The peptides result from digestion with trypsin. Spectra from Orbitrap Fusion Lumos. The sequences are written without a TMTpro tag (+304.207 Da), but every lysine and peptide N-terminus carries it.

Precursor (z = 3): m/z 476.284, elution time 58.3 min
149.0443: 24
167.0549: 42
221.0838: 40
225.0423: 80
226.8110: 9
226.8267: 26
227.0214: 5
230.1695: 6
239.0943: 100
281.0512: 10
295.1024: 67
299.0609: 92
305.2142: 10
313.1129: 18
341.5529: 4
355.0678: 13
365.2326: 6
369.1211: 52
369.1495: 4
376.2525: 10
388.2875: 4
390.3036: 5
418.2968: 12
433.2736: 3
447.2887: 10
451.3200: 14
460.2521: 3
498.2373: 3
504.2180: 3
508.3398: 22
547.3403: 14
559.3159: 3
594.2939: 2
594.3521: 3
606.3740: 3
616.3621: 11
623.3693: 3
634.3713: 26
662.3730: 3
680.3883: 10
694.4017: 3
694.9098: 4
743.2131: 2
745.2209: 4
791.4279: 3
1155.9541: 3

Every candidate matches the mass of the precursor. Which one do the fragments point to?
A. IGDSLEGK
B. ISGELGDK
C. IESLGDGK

Candidate C, IESLGDGK.

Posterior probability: 99%
Annotation:
ion	m/z
y1	451.3200
y2	508.3398
y3	623.3693
y4	680.3883
b1	418.2968
b2	547.3403
b3	634.3713
y4-H2O	662.3730
b3-H2O	616.3621
a1	390.3036
a3	606.3740
cleaved tag	305.2142